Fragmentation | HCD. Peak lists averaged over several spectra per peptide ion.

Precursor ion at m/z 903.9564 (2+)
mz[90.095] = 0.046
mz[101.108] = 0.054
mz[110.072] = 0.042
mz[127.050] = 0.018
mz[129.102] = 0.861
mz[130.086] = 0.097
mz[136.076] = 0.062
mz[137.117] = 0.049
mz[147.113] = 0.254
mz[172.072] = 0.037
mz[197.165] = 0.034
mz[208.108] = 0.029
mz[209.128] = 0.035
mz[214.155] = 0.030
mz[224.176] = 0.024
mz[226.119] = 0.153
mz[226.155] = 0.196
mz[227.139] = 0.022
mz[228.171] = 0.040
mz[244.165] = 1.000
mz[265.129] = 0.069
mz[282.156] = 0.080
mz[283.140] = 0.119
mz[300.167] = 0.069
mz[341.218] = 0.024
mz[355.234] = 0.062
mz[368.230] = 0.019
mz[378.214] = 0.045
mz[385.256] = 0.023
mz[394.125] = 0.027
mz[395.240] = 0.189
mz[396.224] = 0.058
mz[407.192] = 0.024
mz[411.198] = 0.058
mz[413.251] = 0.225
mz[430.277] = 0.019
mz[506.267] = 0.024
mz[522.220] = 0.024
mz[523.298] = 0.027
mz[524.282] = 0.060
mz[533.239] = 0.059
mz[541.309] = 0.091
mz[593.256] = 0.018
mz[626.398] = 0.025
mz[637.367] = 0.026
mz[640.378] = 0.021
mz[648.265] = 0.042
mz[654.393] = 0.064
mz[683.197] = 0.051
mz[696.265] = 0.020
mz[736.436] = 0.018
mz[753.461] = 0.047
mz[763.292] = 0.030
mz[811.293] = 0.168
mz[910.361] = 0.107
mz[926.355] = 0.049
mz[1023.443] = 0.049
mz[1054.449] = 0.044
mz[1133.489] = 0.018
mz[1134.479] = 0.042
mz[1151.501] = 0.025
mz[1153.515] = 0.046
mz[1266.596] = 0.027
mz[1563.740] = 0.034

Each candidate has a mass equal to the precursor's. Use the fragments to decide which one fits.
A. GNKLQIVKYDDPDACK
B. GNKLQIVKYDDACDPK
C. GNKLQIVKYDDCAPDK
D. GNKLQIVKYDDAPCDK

(B)
Matching b and y ions: 14 for A, 16 for B, 14 for C and 14 for D.

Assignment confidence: secure, 99%
Fragment assignments: 101.108 (imm K) | 129.102 (y1-H2O) | 130.086 (y1-NH3) | 136.076 (imm Y) | 147.113 (y1) | 172.072 (b2) | 226.155 (y2-H2O) | 227.139 (y2-NH3) | 228.171 (internal-VK) | 244.165 (y2) | 282.156 (b3-H2O) | 283.140 (b3-NH3) | 300.167 (b3) | 341.218 (internal-QIV) | 355.234 (internal-LQI) | 385.256 (a4) | 394.125 (internal-YDD) | 395.240 (b4-H2O) | 396.224 (b4-NH3) | 407.192 (internal-KYD) | 413.251 (b4) | 506.267 (internal-VKYD) | 522.220 (internal-KYDD) | 523.298 (b5-H2O) | 524.282 (b5-NH3) | 533.239 (y5) | 541.309 (b5) | 626.398 (a6) | 637.367 (b6-NH3) | 648.265 (y6) | 654.393 (b6) | 736.436 (b7-NH3) | 753.461 (b7) | 763.292 (y7) | 926.355 (y8) | 1054.449 (y9) | 1153.515 (y10) | 1266.596 (y11) | 1563.740 (b14)